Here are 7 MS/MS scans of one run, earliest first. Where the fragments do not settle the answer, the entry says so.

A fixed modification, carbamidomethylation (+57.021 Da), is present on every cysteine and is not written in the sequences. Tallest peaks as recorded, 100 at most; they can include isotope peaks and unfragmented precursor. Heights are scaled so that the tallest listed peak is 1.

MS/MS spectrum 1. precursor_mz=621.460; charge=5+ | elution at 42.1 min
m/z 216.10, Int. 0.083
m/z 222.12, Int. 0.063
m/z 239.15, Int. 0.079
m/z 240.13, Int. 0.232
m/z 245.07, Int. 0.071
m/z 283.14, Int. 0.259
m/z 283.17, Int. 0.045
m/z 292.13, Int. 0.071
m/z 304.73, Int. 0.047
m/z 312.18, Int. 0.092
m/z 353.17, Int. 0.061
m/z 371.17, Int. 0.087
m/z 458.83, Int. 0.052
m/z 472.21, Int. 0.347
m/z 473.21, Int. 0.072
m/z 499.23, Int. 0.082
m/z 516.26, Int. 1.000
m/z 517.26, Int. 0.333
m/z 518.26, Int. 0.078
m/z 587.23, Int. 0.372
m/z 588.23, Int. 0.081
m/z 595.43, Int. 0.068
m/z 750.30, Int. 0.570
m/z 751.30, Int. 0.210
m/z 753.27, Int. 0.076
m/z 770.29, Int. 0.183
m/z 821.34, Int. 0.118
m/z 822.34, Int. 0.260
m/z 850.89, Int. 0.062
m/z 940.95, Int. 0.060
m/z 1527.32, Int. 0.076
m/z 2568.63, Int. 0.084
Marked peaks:
ion	m/z
y2	312.18
y3	472.21
y3 M+1	473.21
b4-NH3	499.23
b4	516.26
b4 M+1	517.26
b4 M+2	518.26
y4	587.23
y4 M+1	588.23
y5	750.30
y5 M+1	751.30
y6	821.34
Best candidate: RPFDPN(deam)DRCYECGEKGHYAYDCHR
Confidence: 50%
Lower-ranked matches: RPFDPNDRCYECGEKGHYAYDCHR picked at isotope +1 (40%)

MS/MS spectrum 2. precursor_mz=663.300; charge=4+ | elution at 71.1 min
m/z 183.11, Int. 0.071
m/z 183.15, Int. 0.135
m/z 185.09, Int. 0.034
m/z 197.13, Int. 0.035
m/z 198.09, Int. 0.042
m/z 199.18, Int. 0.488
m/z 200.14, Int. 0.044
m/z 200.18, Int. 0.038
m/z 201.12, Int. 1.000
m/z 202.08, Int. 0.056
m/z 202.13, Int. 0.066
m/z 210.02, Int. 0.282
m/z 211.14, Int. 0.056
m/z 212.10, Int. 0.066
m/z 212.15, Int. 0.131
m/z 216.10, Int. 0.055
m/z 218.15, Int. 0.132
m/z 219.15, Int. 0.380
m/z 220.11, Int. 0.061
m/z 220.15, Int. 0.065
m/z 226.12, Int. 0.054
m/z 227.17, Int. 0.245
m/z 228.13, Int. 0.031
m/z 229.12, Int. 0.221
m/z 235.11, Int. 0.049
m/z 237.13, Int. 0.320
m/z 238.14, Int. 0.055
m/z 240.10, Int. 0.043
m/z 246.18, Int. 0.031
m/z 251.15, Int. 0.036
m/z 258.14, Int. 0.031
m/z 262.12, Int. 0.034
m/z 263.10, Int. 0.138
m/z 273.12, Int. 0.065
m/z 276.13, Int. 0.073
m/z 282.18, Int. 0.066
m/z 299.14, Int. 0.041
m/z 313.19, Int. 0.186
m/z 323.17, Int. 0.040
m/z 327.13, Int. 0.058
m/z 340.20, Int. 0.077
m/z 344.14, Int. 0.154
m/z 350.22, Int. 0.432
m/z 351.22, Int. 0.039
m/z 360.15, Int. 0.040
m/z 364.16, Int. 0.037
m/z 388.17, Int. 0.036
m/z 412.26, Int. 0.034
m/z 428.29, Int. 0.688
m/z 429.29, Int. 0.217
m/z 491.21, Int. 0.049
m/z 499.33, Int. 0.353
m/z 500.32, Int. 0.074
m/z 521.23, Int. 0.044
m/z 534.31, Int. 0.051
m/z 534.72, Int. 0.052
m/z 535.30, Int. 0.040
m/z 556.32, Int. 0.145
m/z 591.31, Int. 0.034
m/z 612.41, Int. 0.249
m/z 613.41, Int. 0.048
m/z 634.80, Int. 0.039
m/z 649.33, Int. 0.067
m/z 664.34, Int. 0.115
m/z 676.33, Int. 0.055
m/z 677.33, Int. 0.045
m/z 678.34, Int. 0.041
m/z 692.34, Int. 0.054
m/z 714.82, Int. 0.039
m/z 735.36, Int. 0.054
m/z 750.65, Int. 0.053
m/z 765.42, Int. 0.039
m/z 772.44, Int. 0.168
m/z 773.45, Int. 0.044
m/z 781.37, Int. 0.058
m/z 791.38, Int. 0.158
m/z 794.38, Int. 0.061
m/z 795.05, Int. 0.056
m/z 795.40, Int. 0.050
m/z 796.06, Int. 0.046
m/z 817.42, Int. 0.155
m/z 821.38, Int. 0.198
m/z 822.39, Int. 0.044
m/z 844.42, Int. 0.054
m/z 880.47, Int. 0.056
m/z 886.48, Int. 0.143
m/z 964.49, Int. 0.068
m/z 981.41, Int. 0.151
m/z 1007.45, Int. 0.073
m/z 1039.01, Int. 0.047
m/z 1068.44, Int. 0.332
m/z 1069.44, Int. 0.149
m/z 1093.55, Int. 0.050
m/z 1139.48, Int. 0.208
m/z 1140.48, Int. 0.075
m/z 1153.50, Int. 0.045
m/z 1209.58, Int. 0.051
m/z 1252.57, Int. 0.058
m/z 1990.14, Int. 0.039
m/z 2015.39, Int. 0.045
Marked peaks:
ion	m/z
a2	201.12
a2 M+1	202.13
b2	229.12
y2	246.18
int. PNK	340.20
b3	344.14
b4	491.21
y4	534.31
y9²⁺	534.72
y5	649.33
int. PNKQYY	794.38
y7	821.38
y7 M+1	822.39
y8	981.41
y9	1068.44
y9 M+1	1069.44
y10	1139.48
y10 M+1	1140.48
y11	1252.57
Best candidate: DLDFNPNKQYYLASCGDDCKVK
Confidence: 90%
Calculated monoisotopic mass: 2649.1839 Da

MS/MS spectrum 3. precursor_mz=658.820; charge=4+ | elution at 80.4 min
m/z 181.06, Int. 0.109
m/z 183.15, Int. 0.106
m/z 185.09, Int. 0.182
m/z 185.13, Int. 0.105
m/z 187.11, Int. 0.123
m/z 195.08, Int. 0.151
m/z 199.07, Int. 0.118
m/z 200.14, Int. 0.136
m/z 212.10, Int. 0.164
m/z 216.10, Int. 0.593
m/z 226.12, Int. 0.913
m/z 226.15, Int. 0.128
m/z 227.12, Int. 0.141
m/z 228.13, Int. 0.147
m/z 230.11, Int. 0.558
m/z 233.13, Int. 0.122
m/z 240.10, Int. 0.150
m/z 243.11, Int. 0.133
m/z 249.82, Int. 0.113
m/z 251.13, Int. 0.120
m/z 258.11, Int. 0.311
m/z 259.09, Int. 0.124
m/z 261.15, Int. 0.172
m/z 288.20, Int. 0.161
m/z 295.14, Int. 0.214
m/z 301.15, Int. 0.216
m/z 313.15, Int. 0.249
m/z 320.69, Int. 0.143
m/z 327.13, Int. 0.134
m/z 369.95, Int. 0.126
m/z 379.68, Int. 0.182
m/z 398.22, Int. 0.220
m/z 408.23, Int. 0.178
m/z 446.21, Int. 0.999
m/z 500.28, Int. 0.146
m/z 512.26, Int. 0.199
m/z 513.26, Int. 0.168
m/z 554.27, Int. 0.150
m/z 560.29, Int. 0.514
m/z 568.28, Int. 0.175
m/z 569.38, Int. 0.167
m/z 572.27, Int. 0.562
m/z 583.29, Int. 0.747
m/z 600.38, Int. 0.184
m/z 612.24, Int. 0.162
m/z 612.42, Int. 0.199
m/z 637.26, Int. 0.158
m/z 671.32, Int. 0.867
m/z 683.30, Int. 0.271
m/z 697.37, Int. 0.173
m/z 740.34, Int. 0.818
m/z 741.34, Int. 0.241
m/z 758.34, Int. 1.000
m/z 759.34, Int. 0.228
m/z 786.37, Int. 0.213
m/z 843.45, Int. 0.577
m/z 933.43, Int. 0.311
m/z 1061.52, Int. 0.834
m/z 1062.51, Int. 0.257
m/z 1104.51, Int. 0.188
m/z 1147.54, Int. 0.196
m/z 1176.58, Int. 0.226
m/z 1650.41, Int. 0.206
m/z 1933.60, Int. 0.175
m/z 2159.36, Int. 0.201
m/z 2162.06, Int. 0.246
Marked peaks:
ion	m/z
y2	261.15
int. PQS-H2O	295.14
int. PQS	313.15
b7²⁺	379.68
y3	398.22
b4	446.21
y4	512.26
y4 M+1	513.26
y5	583.29
b6	671.32
b7-H2O	740.34
b7	758.34
b7 M+1	759.34
y7	843.45
y9	1061.52
y9 M+1	1062.51
Best candidate: KMADPQSIQESQNLSMFLANHNK picked at isotope +1
Confidence: 25%
Lower-ranked matches: KMADPQSIQESQ(deam)NLSMFLANHNK (25%); KMADPQSIQESQN(deam)LSMFLANHNK (25%); KMADPQSIQ(deam)ESQNLSMFLANHNK (15%)

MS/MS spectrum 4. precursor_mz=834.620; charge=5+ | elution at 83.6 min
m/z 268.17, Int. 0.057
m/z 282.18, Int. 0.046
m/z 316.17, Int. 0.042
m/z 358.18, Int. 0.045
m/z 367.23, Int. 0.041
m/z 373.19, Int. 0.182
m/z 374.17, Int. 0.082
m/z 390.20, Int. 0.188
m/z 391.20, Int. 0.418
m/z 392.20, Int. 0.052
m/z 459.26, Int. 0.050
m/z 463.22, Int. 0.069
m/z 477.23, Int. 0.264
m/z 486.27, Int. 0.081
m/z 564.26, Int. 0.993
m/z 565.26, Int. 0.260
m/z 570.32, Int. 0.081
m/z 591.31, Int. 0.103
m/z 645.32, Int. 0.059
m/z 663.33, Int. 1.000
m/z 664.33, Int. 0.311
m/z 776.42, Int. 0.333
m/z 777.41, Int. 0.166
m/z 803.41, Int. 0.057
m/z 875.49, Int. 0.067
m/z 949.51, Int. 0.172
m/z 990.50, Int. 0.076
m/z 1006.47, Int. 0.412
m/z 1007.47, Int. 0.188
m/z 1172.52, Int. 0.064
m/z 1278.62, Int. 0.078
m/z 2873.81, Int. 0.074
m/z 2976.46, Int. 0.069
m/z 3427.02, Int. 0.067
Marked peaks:
ion	m/z
y4	390.20
int. EVYA	463.22
y5	477.23
y6	564.26
y6 M+1	565.26
b5	570.32
y7-H2O	645.32
y7	663.33
y7 M+1	664.33
y8	776.42
y10	990.50
Best candidate: TIIQNPTDQQ(deam)KKDHEKAEFEVHEVYAVDVLVSSGEGK
Confidence: 20%
Lower-ranked matches: TIIQNPTDQ(deam)QKKDHEKAEFEVHEVYAVDVLVSSGEGK (20%); TIIQNPTDQQKKDHEKAEFEVHEVYAVDVLVSSGEGK picked at isotope +1 (15%)

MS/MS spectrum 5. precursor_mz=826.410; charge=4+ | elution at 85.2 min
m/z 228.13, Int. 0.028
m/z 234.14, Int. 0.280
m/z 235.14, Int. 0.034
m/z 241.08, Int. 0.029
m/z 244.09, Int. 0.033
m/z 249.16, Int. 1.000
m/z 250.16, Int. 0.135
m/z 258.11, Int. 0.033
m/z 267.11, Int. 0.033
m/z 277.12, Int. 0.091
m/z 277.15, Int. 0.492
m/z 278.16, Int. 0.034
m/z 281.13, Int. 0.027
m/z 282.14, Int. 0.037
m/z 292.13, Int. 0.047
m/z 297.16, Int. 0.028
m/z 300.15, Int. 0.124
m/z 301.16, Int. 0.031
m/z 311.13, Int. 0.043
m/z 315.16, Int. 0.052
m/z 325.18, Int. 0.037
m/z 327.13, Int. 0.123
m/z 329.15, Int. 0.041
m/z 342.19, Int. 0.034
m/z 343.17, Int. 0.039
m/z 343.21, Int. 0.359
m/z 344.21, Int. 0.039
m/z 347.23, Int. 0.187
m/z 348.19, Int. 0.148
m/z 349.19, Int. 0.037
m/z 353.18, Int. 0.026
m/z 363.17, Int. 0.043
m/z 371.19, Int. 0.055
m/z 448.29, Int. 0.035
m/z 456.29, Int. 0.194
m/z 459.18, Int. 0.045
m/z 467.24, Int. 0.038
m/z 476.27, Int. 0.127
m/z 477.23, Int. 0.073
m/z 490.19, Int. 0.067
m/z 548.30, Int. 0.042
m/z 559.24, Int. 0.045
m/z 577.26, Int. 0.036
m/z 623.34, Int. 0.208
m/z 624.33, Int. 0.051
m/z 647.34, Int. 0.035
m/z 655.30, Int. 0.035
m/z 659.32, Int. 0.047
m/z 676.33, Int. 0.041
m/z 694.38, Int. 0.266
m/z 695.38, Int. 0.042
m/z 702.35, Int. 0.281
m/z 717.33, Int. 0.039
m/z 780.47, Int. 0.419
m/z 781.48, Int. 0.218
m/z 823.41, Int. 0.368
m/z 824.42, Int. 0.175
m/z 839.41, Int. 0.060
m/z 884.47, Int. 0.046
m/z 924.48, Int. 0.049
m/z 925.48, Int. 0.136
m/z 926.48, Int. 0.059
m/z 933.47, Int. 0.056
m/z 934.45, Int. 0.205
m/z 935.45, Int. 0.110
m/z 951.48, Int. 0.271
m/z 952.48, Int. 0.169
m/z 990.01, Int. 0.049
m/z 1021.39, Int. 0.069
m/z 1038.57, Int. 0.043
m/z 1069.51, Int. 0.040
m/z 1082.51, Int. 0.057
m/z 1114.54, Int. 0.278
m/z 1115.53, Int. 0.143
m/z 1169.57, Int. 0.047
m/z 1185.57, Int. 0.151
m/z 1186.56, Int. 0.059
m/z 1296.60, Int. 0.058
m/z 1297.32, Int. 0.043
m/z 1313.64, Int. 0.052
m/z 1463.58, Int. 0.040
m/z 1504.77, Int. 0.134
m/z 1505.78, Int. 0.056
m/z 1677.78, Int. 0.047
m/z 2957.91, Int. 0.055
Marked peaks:
ion	m/z
y2	234.14
y2 M+1	235.14
int. DQ	244.09
a2	249.16
a2 M+1	250.16
int. QE	258.11
b2	277.15
b2 M+1	278.16
int. AEV-H2O	282.14
int. YQ	292.13
int. AEV	300.15
int. AEV M+1	301.16
int. QEA-H2O	311.13
int. QEA	329.15
y3	347.23
b3	348.19
b3 M+1	349.19
int. QAY	363.17
int. AEVA	371.19
int. DQSQ	459.18
y8-H2O²⁺	467.24
y4	476.27
b4	477.23
y5	623.34
b6	647.34
y6	694.38
y7	823.41
y7 M+1	824.42
y8-H2O	933.47
y8-NH3	934.45
y8-NH3 M+1	935.45
y8	951.48
y8 M+1	952.48
y9	1114.54
y10	1185.57
y10 M+1	1186.56
y11-NH3	1296.60
y11	1313.64
Best candidate: YLAEVAAGDDKKGIVDQSQQAYQEAFEISK picked at isotope +1
Confidence: 80%
Lower-ranked matches: YLAEVAAGDDKKGIVDQ(deam)SQQAYQEAFEISK (5%)

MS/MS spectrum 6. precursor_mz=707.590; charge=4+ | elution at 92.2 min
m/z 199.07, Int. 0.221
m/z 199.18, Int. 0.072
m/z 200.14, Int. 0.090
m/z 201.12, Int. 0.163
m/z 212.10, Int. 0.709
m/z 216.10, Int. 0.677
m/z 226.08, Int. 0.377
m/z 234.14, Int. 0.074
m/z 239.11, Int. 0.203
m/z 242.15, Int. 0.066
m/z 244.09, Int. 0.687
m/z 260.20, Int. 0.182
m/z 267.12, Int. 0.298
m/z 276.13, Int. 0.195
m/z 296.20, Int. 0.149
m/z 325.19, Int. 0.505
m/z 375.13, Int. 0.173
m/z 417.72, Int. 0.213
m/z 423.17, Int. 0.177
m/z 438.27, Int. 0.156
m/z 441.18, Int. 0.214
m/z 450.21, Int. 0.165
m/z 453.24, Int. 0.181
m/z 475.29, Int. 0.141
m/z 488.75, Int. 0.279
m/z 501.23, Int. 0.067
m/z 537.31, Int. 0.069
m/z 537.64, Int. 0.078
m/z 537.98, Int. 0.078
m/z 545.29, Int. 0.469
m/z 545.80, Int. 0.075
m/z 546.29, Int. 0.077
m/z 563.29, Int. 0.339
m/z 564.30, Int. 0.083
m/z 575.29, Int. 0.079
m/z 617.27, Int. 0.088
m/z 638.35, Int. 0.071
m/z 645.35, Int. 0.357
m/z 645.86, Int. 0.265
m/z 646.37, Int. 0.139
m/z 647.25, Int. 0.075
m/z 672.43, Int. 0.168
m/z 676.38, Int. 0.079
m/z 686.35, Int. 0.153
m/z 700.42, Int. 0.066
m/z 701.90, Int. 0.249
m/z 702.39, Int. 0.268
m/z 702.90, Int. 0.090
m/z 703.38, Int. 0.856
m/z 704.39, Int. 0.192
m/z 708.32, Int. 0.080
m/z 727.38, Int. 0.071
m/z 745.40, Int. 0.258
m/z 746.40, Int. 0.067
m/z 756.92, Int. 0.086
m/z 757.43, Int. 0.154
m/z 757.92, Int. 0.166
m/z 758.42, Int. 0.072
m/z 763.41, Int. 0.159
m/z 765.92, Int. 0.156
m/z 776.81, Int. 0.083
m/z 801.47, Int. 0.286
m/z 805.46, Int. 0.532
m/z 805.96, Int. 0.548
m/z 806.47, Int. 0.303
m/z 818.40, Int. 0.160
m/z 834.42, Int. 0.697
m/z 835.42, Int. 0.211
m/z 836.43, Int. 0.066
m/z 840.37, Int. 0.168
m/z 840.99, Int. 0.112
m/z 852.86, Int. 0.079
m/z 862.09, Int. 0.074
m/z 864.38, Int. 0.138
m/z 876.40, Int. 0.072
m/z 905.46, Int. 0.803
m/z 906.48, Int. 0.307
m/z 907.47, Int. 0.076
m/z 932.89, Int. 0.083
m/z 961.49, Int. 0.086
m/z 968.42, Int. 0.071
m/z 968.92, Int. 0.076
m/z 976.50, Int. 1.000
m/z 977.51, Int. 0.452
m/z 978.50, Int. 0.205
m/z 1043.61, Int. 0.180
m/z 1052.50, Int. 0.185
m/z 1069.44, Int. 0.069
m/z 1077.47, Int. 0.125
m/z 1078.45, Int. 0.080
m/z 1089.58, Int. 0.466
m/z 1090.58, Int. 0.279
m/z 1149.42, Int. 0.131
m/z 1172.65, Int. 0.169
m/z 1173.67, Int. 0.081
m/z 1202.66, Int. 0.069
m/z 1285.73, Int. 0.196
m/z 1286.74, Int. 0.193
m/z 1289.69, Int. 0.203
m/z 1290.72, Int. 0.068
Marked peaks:
ion	m/z
int. LS	201.12
a2	216.10
b2-H2O	226.08
int. QL	242.15
b2	244.09
int. QF	276.13
b3	375.13
y7²⁺	417.72
y8²⁺	453.24
y9²⁺	488.75
int. KEDQ	501.23
y10²⁺	545.29
y10²⁺ M+1	545.80
y12²⁺	645.35
y12²⁺ M+1	645.86
y5	646.37
y6-NH3	686.35
y13²⁺	701.90
y13²⁺ M+1	702.39
y13²⁺ M+2	702.90
y6	703.38
y6 M+1	704.39
y14-H2O²⁺	756.92
y14²⁺	765.92
y7	834.42
y7 M+1	835.42
y7 M+2	836.43
y8	905.46
y9	976.50
y9 M+1	977.51
y9 M+2	978.50
y10	1089.58
y10 M+1	1090.58
b9	1149.42
y11	1202.66
y12	1289.69
Best candidate: NEMNCKEDQFQLSLLAAMGNTQRK picked at isotope +1
Confidence: 90%
Calculated monoisotopic mass: 2825.3259 Da

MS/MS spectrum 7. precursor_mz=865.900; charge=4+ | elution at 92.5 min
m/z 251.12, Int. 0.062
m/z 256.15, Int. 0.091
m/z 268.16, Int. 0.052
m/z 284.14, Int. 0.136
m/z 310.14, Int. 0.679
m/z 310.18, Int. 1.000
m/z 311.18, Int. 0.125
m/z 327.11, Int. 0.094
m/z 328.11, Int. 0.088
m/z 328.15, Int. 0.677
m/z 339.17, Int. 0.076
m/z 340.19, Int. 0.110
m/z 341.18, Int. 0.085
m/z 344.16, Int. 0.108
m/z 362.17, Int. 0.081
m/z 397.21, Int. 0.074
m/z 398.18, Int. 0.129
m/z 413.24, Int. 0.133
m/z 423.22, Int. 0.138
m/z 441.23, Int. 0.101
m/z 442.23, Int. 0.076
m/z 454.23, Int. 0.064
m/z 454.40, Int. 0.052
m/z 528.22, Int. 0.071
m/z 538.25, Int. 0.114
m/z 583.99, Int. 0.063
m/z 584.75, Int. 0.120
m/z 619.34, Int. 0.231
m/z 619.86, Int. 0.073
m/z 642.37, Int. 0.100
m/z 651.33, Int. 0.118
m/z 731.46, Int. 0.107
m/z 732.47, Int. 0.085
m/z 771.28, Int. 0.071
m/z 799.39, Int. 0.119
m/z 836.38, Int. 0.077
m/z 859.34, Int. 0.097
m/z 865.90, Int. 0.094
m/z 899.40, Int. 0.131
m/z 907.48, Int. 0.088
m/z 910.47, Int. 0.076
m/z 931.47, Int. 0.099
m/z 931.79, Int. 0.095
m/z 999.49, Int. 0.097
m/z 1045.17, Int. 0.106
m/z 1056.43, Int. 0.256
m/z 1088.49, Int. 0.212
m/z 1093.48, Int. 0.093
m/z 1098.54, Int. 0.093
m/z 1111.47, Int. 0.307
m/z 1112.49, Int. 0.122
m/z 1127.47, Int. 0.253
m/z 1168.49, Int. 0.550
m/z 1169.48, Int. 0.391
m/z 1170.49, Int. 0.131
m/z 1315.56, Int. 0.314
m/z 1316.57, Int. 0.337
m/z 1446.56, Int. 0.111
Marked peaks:
ion	m/z
b3-H2O	310.14
y2	310.18
y2 M+1	311.18
b3	328.15
int. PEL	340.19
int. PDK	341.18
int. TPY-H2O	344.16
int. TPY	362.17
a4	413.24
b4-H2O	423.22
b4	441.23
int. DQFH	528.22
b5-H2O	538.25
y10²⁺	584.75
b6-H2O	651.33
precursor⁴⁺	865.90
y7	899.40
b17-NH3²⁺	999.49
y9	1111.47
y10	1168.49
y11	1315.56
y11 M+1	1316.57
Best candidate: TPELN(deam)LDQFHDKTPYTIMFGPDKCGEDYK
Confidence: 40%
Lower-ranked matches: TPELNLDQ(deam)FHDKTPYTIMFGPDKCGEDYK (25%); TPELNLDQFHDKTPYTIMFGPDKCGEDYK picked at isotope +1 (20%)

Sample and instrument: Organism(s): Homo sapiens. Sample details: material: cultured cells; fraction: HILIC fraction 13. The proteins had been digested by trypsin. Which fragmentation method? HCD.